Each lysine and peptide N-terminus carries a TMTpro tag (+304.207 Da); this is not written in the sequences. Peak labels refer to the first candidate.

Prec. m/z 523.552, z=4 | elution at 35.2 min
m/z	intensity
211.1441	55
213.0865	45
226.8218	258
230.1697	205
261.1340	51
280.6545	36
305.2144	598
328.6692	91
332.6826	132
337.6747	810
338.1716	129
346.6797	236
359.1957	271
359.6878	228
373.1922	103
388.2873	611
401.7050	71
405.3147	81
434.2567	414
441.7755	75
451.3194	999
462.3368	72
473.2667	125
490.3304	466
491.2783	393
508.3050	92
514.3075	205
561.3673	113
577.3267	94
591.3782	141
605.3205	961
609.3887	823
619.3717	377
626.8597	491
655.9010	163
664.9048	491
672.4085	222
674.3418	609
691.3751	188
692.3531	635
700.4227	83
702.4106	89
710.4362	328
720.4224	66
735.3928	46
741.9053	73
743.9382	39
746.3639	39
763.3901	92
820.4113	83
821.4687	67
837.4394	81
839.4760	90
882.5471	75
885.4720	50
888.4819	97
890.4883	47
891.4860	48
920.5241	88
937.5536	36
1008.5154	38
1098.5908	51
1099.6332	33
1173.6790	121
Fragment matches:
cleaved tag	305.2144
b1	434.2567
y1	451.3194
int GK-28	462.3368
b2-18	473.2667
int GK	490.3304
b2	491.2783
int AGK	561.3673
a3	577.3267
y3-18	591.3782
b3	605.3205
y3	609.3887
int GKE	619.3717
b7^2	626.8597
y7-18^2	655.9010
y7^2	664.9048
b4-18	674.3418
b8^2	691.3751
b4	692.3531
y8^2	700.4227
y4	710.4362
int GKET	720.4224
a5	735.3928
b9^2	741.9053
y9^2	743.9382
b5-17	746.3639
b5	763.3901
b6	820.4113
y5-18	821.4687
y5	839.4760
Peptide call: EGNSAGKETSAK [very high, 99%]
PTMs: only the fixed ones | Formula: C70[13C]21H154N18[15N]6O30 | Theoretical neutral mass: 2090.1789 Da | Cleavages seen: 10 of 11 | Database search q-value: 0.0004 | Order not shown by the fragments: S10-A11

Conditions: The sample was digested using trypsin. Note that the instrument was Orbitrap Fusion Lumos.